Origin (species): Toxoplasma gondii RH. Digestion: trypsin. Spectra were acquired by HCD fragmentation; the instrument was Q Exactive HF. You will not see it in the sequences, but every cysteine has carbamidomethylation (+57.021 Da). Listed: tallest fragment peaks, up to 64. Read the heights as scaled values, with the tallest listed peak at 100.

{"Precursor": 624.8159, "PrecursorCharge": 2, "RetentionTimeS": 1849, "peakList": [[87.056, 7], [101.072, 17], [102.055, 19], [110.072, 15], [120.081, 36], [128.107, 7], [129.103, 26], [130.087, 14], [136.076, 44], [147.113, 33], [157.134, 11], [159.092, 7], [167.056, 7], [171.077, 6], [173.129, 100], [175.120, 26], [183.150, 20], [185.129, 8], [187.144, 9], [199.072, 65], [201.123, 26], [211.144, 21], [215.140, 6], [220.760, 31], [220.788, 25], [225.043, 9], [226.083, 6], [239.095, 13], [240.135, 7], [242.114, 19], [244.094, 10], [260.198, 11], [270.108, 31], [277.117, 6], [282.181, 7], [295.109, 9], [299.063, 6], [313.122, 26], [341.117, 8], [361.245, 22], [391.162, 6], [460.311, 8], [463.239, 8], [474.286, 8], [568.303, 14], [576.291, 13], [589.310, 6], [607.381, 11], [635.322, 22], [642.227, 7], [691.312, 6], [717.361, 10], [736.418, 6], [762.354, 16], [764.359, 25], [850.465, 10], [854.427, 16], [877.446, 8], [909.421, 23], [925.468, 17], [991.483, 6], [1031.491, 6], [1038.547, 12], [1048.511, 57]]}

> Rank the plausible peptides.
TVGNLESLMER (confidence 99%)

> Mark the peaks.
87.056 (Imm-N), 102.055 (Imm-E), 173.129 (a2), 175.120 (y1), 201.123 (b2), 240.135 (b3-H2O), 635.322 (y5), 764.359 (y6), 877.446 (y7), 991.483 (y8), 1031.491 (y9-NH3), 1048.511 (y9)

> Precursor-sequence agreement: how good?
The calculated m/z is 624.8163, so the error is -0.6 ppm.

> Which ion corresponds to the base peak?
m/z: 173.129 | Ion: a2 | Description: the first 2 residues (TV), charge 1+, minus CO

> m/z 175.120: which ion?
At m/z 175.120: y1, corresponding to the last residue (R), charge 1+.